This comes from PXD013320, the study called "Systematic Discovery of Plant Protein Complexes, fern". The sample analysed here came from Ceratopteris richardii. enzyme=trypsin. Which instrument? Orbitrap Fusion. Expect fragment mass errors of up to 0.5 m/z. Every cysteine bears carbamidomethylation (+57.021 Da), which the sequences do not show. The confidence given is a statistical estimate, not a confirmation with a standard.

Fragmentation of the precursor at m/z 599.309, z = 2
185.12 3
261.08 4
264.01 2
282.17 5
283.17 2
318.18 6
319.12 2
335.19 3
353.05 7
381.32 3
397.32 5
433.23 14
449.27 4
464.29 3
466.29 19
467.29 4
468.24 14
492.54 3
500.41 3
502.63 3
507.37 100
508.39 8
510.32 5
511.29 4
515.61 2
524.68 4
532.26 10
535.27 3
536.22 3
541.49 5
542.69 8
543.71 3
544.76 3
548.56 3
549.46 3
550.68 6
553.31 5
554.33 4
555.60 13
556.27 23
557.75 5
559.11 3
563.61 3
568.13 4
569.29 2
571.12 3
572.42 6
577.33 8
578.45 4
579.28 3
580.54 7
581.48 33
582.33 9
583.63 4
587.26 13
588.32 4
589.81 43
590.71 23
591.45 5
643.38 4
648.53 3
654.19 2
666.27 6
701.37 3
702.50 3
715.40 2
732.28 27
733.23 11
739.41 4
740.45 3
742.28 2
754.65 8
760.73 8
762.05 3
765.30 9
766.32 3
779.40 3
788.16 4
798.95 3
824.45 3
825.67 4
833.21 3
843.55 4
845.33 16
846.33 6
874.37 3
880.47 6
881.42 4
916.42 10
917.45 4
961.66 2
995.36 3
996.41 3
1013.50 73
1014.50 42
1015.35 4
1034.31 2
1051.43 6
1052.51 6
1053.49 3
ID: SPPALEAVDGNK (confidence 99%)
PTMs: none; Bond coverage: 10 of 11
Explained peaks: 185.12 is b2; 261.08 is y2; 264.01 is b3-H2O; 282.17 is b3; 318.18 is y3; 335.19 is b4-H2O; 353.05 is b4; 433.23 is y4; 466.29 is b5; 467.29 is b5 M+1; 507.37 is y10 2+; 532.26 is y5; 556.27 is y11 2+; 577.33 is b6-H2O; 578.45 is b6-H2O M+1; 589.81 is precursor-H2O 2+; 666.27 is b7; 732.28 is y7; 733.23 is y7 M+1; 765.30 is b8; 766.32 is b8 M+1; 845.33 is y8; 846.33 is y8 M+1; 880.47 is b9; 881.42 is b9 M+1; 916.42 is y9; 917.45 is y9 M+1; 1013.50 is y10; 1014.50 is y10 M+1; 1051.43 is b11